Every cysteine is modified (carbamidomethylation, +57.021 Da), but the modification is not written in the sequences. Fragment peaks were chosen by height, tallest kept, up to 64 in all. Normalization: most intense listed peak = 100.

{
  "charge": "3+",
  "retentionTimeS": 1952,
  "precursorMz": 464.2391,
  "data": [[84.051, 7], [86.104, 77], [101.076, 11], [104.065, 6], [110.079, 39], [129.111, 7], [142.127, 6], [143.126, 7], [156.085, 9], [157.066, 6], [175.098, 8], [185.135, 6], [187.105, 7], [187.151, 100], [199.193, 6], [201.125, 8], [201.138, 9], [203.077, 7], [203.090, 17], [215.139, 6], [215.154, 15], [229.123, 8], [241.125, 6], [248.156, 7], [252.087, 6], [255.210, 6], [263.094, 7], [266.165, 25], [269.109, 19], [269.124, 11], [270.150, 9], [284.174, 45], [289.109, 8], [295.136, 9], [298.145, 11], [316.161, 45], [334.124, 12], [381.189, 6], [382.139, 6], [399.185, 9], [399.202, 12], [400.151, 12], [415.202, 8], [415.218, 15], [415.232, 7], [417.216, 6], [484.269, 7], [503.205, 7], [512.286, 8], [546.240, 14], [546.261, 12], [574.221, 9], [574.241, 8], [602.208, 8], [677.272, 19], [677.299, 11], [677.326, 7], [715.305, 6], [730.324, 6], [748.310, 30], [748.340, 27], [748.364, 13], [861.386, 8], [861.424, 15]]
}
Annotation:
ion	m/z
y2	284.17
y6	748.34
y2-H2O	266.17
y7	861.42
y3	415.22
y4	546.26
y5	677.30
b4-H2O	399.19
b5-H2O	512.29
b2	215.14
Putative peptide: TLSDLIAMMMHK
Reliability: 99%
PTMs: none
Chemical formula: C59H103N15O17S3
Monoisotopic mass: 1389.6818 Da
Intensity explained: 20%
Bond coverage: 7 of 11
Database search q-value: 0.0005
Protein match: Acetyl-coenzyme A carboxylase carboxyl transferase subunit beta (accD, A0ABD6QZ37)
Protein positions: 273-284
Measured neutral mass: 1389.695 Da

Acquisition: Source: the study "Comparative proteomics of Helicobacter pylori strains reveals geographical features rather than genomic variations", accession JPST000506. The sample: organism: Helicobacter pylori. Peptides were produced with trypsin as the protease.